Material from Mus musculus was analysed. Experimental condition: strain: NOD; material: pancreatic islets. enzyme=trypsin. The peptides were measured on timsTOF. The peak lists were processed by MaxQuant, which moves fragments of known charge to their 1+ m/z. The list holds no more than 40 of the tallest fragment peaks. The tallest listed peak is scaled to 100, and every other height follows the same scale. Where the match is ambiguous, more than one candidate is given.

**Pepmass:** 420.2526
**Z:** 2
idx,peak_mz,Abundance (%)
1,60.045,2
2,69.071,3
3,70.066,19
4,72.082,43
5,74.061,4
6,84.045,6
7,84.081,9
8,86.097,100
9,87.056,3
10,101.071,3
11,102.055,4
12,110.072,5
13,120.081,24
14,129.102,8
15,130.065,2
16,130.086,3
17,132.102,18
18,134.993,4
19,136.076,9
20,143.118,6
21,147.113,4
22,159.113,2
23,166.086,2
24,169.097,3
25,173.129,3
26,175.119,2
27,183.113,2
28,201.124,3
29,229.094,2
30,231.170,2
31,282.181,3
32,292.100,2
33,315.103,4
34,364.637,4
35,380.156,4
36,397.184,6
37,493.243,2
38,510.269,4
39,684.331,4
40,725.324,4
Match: NNPAIVVI (0.75)
Peaks accounted for: y1 132.10, y2 231.17, b2 229.09, b4 397.18, b5 510.27, b4-NH3 380.16, b5-NH3 493.24, a1 87.06, int. PA 169.10, int. PAI 282.18, immonium P 70.07, immonium V 72.08, immonium L/I 86.10